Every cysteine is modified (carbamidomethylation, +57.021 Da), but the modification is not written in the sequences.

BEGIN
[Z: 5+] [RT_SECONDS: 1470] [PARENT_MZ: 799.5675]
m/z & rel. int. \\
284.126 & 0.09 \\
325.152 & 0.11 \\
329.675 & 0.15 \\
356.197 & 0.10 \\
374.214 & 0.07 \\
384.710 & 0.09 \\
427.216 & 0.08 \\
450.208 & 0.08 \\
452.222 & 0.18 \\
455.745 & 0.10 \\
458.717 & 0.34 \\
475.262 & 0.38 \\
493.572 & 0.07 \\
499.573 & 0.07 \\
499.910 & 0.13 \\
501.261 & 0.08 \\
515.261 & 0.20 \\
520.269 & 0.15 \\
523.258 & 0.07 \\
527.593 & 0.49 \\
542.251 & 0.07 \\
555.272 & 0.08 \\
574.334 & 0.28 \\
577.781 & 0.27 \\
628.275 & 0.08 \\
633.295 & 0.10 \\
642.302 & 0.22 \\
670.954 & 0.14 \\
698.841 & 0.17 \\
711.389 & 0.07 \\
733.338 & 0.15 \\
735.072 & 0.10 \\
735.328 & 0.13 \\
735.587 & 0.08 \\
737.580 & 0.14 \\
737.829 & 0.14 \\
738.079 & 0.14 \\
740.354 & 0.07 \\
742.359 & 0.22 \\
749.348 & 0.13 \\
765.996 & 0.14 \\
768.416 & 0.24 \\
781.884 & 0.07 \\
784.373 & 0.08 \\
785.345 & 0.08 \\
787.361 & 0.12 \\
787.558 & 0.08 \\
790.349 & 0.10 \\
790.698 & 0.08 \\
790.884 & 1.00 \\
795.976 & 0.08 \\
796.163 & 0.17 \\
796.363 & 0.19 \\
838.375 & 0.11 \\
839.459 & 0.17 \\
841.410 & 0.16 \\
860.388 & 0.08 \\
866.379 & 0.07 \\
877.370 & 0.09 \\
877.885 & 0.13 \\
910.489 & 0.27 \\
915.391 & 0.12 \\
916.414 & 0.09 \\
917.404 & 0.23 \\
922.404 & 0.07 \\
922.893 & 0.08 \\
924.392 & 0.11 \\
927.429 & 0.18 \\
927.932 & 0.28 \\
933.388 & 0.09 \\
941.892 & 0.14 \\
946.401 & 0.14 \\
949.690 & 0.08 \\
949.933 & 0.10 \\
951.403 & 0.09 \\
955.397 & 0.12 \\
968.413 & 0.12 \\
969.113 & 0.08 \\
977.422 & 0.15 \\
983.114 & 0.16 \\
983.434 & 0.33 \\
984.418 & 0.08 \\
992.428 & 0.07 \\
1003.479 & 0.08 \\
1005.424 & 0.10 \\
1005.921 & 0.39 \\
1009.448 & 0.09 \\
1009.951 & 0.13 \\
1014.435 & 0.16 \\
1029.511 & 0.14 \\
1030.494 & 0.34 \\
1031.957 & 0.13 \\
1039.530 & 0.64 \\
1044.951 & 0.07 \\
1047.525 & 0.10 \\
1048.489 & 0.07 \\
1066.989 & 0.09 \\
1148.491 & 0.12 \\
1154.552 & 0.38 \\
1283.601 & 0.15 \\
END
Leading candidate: QAAAQPHTEIPEGTTAEEAGIGDTPSLEDEAAGHVTQAR with a potassium ion in place of a proton (+37.956 Da); the site is not settled (prob. 40%) or something unlisted (prob. 60%)
What each peak is:
- 325.152: b4-NH3
- 356.197: y6++
- 374.214: y3
- 384.710: y7++
- 427.216: int(PSLE)
- 452.222: b5-H2O
- 455.745: y9++
- 458.717: b9-H2O++
- 475.262: y4
- 515.261: b10-H2O++
- 520.269: y10++
- 527.593: y15+++
- 574.334: y5
- 577.781: y11++
- 633.295: y12-H2O++
- 642.302: y12++
- 698.841: y13++
- 711.389: y6
- 735.328: b14++
- 742.359: y14++
- 768.416: y7
- 781.884: y15-H2O++
- 790.884: y15++
- 795.976: precursor-H2O^5
- 796.163: precursor-NH3^5
- 796.363: precursor-NH3^5 isotope
- 839.459: y8
- 841.410: y16++
- 877.370: b17-NH3++
- 910.489: y9
- 916.414: b9-H2O
- 917.404: b9-NH3
- 927.429: y18++
- 927.932: y18++ isotope
- 941.892: b18-NH3++
- 977.422: b19-NH3++
- 983.114: y29+++
- 1003.479: y20-H2O++
- 1005.424: b20-H2O++
- 1005.921: b20-NH3++
- 1014.435: b20++
- 1029.511: b10-H2O
- 1030.494: b10-NH3
- 1039.530: y10
- 1047.525: b10
- 1148.491: b23-NH3++
- 1154.552: y11
- 1283.601: y12

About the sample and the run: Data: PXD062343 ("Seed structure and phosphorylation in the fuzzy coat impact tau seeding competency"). The sample was obtained from Homo sapiens. Sample details: treatment: SAPK4 (MAPK13) kinase. The digestion used trypsin. Instrument: Orbitrap Exploris 480 (fragmentation by HCD).